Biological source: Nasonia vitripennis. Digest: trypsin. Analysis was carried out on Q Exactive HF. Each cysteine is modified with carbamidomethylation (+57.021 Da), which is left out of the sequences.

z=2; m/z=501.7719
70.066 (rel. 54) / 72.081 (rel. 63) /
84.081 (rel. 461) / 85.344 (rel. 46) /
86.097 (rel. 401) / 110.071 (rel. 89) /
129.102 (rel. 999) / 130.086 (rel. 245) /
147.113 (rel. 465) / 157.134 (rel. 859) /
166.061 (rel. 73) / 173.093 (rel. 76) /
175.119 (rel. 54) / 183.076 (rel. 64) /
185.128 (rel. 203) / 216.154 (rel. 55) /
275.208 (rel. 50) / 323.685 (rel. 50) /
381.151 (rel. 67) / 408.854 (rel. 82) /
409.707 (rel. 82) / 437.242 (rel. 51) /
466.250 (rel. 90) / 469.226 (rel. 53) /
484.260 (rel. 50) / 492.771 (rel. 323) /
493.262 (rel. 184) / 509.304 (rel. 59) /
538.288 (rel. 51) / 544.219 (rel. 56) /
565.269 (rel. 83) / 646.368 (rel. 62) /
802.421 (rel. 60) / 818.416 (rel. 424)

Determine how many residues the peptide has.
9 amino acid residues.

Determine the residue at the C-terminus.
That is lysine (K).

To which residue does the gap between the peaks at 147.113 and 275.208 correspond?
The separation is 128.095, consistent with lysine (K) at residue mass 128.095.

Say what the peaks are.
147.113 [y1], 275.208 [y2], 509.304 [y4], 646.368 [y5], 323.685 [y5 2+], 818.416 [y7], 409.707 [y7 2+], 466.250 [y8 2+], 185.128 [b2], 565.269 [b6], 129.102 [y1-H2O], 130.086 [y1-NH3], 157.134 [a2], 492.771 [precursor-H2O 2+], 493.262 [precursor-NH3 2+], 381.151 [int. GDHA], 84.081 [immonium K-NH3], 86.097 [immonium L/I], 110.071 [immonium H]

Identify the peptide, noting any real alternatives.
ALGDHAYKK [confident, 99%]